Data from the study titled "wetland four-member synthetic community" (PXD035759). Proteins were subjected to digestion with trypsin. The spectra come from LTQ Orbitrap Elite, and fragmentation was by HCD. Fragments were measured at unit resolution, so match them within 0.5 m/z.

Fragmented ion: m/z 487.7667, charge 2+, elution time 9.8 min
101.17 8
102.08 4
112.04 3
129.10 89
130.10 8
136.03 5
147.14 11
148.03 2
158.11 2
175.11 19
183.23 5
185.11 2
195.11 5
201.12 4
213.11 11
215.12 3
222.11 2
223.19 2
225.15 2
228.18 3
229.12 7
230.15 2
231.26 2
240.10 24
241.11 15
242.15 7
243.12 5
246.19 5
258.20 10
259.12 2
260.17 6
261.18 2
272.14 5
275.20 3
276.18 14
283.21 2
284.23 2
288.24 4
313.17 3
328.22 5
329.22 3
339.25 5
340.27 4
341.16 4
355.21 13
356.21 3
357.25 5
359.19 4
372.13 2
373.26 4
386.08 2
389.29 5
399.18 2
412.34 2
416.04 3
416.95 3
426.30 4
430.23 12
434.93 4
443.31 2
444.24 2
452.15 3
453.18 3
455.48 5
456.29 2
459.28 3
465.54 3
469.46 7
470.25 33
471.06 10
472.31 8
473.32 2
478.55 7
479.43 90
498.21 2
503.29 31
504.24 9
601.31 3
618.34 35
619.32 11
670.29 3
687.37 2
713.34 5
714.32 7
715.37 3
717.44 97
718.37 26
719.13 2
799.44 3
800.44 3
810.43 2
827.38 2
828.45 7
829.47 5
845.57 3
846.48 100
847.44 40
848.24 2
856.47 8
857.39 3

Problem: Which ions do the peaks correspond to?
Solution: [(175.11, "y1"), (288.24, "y2"), (389.29, "y3"), (503.29, "y4"), (618.34, "y5"), (717.44, "y6"), (846.48, "y7"), (258.20, "b2"), (357.25, "b3"), (472.31, "b4"), (687.37, "b6"), (800.44, "b7"), (158.11, "y1-NH3"), (601.31, "y5-NH3"), (828.45, "y7-H2O"), (240.10, "b2-H2O"), (339.25, "b3-H2O"), (101.17, "a1"), (473.32, "b4 isotope"), (504.24, "y4 isotope"), (619.32, "y5 isotope"), (718.37, "y6 isotope"), (847.44, "y7 isotope")]

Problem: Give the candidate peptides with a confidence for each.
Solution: KEVDNTIR
Confidence: confident

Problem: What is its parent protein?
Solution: Ribonuclease Y (rny, B8I762, Ruminiclostridium cellulolyticum), residues 295 to 302.